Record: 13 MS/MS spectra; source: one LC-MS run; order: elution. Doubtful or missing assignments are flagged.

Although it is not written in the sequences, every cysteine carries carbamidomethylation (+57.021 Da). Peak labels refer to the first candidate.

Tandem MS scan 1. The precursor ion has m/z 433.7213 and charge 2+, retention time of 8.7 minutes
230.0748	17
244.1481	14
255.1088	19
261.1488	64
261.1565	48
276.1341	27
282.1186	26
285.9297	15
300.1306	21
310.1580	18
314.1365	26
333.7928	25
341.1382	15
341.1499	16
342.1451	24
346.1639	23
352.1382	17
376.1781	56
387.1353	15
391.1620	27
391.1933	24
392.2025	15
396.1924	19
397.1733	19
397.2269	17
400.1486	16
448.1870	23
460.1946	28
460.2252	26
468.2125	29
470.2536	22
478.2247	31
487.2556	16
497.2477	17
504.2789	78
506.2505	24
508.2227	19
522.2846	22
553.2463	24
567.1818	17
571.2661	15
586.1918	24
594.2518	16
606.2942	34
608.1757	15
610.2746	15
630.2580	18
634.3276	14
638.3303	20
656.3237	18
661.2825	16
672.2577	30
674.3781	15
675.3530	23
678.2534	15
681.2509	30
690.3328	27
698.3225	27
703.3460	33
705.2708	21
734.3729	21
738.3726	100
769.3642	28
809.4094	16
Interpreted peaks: 261.1565 y2; 376.1781 y3; 478.2247 internal SFKD; 487.2556 y4-NH3; 504.2789 y4; 606.2942 b6; 634.3276 y5-NH3; 738.3726 y6; 809.4094 y7
Leading candidate: GASFKDNK
Conf.: confident
Chemical formula: C37H59N11O13
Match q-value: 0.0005
Measured neutral mass: 865.428 Da

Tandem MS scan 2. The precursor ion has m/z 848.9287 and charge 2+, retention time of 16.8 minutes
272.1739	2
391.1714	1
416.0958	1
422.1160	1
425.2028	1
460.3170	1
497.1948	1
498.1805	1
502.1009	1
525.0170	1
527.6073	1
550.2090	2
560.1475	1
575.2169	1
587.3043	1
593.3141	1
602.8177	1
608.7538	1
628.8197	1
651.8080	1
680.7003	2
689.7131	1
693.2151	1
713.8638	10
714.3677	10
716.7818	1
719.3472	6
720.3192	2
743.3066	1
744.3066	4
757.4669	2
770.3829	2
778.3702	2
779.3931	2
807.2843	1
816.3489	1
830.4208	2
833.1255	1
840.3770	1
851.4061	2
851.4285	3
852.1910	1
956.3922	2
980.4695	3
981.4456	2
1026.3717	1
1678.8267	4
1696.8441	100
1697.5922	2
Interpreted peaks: 272.1739 y2; 425.2028 b4; 593.3141 y10^2; 713.8638 y13^2; 714.3677 y13^2 13C; 757.4669 y6; 1696.8441 precursor
Leading candidate: (+42.01)-VEPGSPSEDKTQKPR
Conf.: fairly confident
Chemical formula: C71H117N21O27
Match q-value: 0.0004
Measured neutral mass: 1695.843 Da

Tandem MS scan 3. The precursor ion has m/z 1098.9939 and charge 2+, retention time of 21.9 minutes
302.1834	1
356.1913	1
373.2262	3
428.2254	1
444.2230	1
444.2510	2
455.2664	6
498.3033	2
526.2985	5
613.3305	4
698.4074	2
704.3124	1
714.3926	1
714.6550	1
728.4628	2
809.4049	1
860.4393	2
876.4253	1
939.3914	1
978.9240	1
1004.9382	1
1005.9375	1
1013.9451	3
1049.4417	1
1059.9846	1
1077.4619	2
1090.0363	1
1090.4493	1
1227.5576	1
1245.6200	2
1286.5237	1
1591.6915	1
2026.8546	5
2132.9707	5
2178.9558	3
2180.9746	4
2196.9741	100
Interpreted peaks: 356.1913 b5; 373.2262 y3; 444.2510 y4; 455.2664 b6; 498.3033 a7; 526.2985 b7; 613.3305 b8; 1004.9382 y20-H2O^2; 1013.9451 y20^2; 1077.4619 y10; 2026.8546 y20; 2196.9741 precursor
Leading candidate: AVAGGVASVM(+15.99)M(+15.99)NSGQSCNAPTR
Conf.: fairly confident
Chemical formula: C85H145N29O33S3
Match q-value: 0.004
Measured neutral mass: 2195.973 Da

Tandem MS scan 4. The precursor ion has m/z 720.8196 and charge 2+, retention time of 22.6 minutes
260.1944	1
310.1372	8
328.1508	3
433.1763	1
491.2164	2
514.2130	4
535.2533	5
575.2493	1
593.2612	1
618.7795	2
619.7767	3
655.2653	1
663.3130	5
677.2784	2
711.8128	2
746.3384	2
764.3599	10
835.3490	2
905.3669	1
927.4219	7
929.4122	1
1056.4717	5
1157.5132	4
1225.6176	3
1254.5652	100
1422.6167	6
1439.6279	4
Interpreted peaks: 260.1944 y2; 711.8128 precursor-H2O^2; 1056.4717 y10
Leading candidate: (-17.03)-QMAAGGGMM(+15.99)AFELK
Conf.: doubtful
Alternative assignments: (-17.03)-QMAAGGGM(+15.99)MAFELK (doubtful)
Localization is not certain.
Measured neutral mass: 1439.625 Da

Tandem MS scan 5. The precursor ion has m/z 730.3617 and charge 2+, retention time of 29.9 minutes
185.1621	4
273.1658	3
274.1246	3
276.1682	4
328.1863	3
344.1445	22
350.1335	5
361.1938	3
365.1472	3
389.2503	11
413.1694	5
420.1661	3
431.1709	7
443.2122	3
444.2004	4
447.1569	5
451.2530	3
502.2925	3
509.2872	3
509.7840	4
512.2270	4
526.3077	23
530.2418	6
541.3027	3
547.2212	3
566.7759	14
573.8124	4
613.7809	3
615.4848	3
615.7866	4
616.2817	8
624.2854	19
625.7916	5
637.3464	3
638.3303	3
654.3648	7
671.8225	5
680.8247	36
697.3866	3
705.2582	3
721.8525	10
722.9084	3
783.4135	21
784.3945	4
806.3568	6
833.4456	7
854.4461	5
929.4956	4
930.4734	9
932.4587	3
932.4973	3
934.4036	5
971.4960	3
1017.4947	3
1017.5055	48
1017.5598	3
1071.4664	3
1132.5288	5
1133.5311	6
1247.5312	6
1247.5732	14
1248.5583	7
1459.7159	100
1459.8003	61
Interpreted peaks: 185.1621 a2; 276.1682 y2; 328.1863 b3; 344.1445 internal LDD; 350.1335 internal DSF; 389.2503 y3; 443.2122 b4; 509.2872 y4-NH3; 512.2270 b5-H2O; 526.3077 y4; 530.2418 b5; 566.7759 y9^2; 624.2854 y10^2; 637.3464 y5-NH3; 654.3648 y5; 671.8225 y11-H2O^2; 680.8247 y11^2; 721.8525 precursor-NH3^2; 783.4135 y6; 806.3568 b7; 930.4734 y7; 934.4036 b8; 1017.5055 y8; 1071.4664 b9; 1132.5288 y9; 1133.5311 y9 13C; 1247.5732 y10; 1459.7159 precursor
Leading candidate: VLDDSFEQHLTR
Conf.: confident
Chemical formula: C63H98N18O22
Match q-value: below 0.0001
Measured neutral mass: 1458.709 Da

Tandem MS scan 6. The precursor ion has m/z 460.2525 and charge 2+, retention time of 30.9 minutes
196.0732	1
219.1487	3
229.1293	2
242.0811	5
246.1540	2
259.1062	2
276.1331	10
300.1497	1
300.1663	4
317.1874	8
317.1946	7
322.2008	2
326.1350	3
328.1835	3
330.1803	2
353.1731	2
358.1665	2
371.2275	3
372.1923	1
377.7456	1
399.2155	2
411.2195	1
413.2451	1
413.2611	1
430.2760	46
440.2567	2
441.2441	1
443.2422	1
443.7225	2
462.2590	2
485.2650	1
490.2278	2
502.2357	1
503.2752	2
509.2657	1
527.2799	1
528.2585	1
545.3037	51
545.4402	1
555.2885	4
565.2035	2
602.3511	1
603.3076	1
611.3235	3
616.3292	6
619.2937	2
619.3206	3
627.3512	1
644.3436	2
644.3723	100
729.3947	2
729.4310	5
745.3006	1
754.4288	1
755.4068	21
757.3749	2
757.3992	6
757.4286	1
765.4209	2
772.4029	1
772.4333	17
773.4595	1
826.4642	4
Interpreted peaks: 229.1293 y2-NH3; 246.1540 y2; 259.1062 b2-NH3; 276.1331 b2; 300.1663 y3-NH3; 317.1946 y3; 328.1835 internal VDI; 413.2451 y4-NH3; 430.2760 y4; 490.2278 b4; 545.3037 y5; 603.3076 b5; 627.3512 y6-NH3; 644.3723 y6; 754.4288 y7-H2O; 755.4068 y7-NH3; 772.4333 y7
Leading candidate: FQVDIAAR
Conf.: confident
Chemical formula: C41H66N12O12
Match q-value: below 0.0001
Measured neutral mass: 918.490 Da

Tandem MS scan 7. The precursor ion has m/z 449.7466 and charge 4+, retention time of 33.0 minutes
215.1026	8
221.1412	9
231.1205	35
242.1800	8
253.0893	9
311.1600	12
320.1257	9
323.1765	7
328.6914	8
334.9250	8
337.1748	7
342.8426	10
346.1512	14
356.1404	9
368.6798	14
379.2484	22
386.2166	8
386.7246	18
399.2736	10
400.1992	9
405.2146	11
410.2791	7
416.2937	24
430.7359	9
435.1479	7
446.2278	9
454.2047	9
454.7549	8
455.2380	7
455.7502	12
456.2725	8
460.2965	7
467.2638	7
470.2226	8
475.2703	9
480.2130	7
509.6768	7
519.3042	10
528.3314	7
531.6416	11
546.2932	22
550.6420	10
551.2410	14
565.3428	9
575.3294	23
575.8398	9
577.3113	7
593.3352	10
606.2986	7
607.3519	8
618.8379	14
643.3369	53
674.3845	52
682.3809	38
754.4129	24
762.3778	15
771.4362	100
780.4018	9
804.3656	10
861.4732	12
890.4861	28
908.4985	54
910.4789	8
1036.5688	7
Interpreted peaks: 215.1026 internal DV; 320.1257 b3; 328.6914 y5-H2O^2; 379.2484 internal LKH; 386.2166 y6^2; 399.2736 y3-NH3; 416.2937 y3; 454.7549 y7^2; 575.3294 y9^2; 674.3845 y5; 682.3809 y11^2; 754.4129 y6-NH3; 771.4362 y6; 890.4861 y7-H2O; 908.4985 y7
Leading candidate: FGDIDVLKHPEELRK
Conf.: confident
Chemical formula: C81H130N22O24
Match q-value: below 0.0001
Measured neutral mass: 1794.957 Da

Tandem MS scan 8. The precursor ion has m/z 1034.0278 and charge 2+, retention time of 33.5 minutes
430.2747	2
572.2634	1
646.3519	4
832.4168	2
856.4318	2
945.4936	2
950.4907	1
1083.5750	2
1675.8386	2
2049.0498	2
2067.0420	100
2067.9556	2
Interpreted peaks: 430.2747 y4; 572.2634 b6; 646.3519 y6; 832.4168 y8; 945.4936 y9; 2067.0420 precursor
Leading candidate: AVGESQAITQHLADTDALAR
Conf.: fairly confident
Chemical formula: C86H143N27O32
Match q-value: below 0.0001
Measured neutral mass: 2066.041 Da

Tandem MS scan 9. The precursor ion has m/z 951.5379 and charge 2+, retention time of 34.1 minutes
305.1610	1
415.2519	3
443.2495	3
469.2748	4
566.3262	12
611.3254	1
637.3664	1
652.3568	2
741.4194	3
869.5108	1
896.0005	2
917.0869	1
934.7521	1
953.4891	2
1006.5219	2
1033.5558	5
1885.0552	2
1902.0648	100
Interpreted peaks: 415.2519 a4; 443.2495 b4; 469.2748 y4; 566.3262 y5; 637.3664 y6; 652.3568 b6-H2O; 741.4194 b7; 869.5108 b8; 1033.5558 y10; 1902.0648 precursor
Leading candidate: ISELLNAKPDIAAPPQPK
Conf.: fairly confident
Chemical formula: C86H144N22O26
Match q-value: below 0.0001
Measured neutral mass: 1901.061 Da

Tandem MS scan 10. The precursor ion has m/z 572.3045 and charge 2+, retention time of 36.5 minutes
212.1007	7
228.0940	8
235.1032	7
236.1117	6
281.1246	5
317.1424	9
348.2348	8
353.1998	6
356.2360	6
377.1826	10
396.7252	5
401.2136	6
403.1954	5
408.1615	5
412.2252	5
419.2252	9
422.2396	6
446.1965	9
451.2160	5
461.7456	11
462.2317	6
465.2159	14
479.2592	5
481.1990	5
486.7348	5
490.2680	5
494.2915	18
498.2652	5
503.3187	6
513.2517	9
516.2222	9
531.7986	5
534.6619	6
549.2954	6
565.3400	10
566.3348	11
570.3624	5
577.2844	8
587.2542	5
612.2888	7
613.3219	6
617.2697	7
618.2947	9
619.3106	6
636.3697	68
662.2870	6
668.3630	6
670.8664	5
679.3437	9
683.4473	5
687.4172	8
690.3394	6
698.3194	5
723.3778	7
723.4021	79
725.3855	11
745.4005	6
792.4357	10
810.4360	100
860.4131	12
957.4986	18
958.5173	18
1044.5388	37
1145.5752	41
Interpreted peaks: 353.1998 y7-H2O^2; 377.1826 internal SAAF; 403.1954 b4-H2O; 419.2252 internal AFLS; 479.2592 y9^2; 494.2915 y4; 565.3400 y5; 636.3697 y6; 723.4021 y7; 792.4357 y8-H2O; 810.4360 y8; 957.4986 y9; 1044.5388 y10
Leading candidate: VSFSSAAFLSK
Conf.: confident
Chemical formula: C53H82N12O16
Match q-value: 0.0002
Measured neutral mass: 1142.594 Da

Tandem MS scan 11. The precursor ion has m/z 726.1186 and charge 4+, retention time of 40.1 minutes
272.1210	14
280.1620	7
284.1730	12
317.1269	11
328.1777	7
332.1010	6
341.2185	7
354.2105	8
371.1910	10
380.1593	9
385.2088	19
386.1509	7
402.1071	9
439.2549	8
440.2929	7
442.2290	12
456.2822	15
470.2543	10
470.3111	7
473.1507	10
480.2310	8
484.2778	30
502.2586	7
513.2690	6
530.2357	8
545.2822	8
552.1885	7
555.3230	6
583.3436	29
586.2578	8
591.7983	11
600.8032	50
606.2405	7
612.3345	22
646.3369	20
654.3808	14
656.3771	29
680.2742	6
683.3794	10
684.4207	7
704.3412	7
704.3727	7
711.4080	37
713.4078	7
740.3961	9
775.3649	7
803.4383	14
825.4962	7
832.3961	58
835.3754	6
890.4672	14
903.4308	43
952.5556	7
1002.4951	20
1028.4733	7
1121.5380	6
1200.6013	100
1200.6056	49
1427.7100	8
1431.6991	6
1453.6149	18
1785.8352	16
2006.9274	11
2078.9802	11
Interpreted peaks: 284.1730 y2; 317.1269 internal CVG; 332.1010 internal GNC; 341.2185 internal VAGI; 371.1910 internal VDGV; 385.2088 b4; 456.2822 a5; 484.2778 b5; 545.2822 y4; 583.3436 b6; 591.7983 y11-H2O^2; 600.8032 y11^2; 646.3369 y5; 654.3808 b7; 711.4080 b8; 775.3649 y6; 832.3961 y7; 903.4308 y8; 952.5556 b11; 1002.4951 y9; 1200.6013 y11; 2006.9274 y19
Leading candidate: LVDGVVAGIAGYGNCVGVPTVAGETNFHK
Conf.: confident
Chemical formula: C128H201N35O40S
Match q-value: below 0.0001
Measured neutral mass: 2900.445 Da

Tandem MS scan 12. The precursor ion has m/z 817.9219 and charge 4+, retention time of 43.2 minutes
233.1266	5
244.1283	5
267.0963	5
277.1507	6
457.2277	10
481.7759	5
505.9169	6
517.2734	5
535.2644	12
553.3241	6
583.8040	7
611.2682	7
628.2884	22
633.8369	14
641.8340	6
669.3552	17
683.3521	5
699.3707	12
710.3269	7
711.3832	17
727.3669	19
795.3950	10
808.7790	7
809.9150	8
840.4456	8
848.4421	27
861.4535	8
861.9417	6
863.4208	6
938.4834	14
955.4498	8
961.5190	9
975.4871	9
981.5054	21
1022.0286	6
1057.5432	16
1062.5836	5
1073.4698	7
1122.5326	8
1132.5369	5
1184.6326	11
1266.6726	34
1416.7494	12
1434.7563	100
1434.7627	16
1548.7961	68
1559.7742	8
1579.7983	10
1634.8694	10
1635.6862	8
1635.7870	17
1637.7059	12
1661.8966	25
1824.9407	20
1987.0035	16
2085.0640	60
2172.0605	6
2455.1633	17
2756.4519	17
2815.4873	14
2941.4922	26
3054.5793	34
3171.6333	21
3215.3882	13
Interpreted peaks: 244.1283 internal DK; 457.2277 b4; 553.3241 y5; 583.8040 b11-H2O^2; 611.2682 b6-NH3; 628.2884 b6; 633.8369 y12^2; 669.3552 y13^2; 699.3707 a7; 710.3269 b7-NH3; 711.3832 y7; 727.3669 b7; 795.3950 b14-H2O^2; 840.4456 b8; 848.4421 y8; 961.5190 y9; 1062.5836 y10; 1184.6326 b11; 1266.6726 y12; 1416.7494 y14-H2O; 1434.7627 y14; 1548.7961 y15; 1661.8966 y16; 1824.9407 y17; 2085.0640 y19; 2941.4922 y27; 3054.5793 y28
Leading candidate: VDLEGNVIDKTPYYINPAGFTIHSAVHAAR
Conf.: confident
Chemical formula: C148H226N40O44
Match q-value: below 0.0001
Measured neutral mass: 3267.658 Da

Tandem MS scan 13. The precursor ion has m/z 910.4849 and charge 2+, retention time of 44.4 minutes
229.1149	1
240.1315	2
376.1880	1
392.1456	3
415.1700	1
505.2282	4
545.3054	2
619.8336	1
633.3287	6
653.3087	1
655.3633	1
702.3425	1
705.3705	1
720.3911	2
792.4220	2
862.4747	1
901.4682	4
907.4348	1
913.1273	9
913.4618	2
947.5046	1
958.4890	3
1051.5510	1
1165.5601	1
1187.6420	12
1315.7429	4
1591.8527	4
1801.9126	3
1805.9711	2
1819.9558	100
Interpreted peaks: 229.1149 b2; 376.1880 b3; 392.1456 internal DFE; 505.2282 b4; 545.3054 y4; 633.3287 b5; 862.4747 y7; 901.4682 precursor-H2O^2; 958.4890 b8; 1187.6420 y10; 1315.7429 y11; 1591.8527 y13; 1819.9558 precursor
Leading candidate: IDFEKPLDGFLELQR
Conf.: fairly confident
Chemical formula: C84H130N20O25
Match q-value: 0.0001
Measured neutral mass: 1818.955 Da

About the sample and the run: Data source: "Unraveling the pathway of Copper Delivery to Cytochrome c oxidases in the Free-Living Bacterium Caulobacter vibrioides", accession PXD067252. Biological source: Caulobacter vibrioides NA1000. Experimental condition: strain: NA1000; material: whole cells. Peptides were produced with trypsin as the protease. Instrument | timsTOF Pro.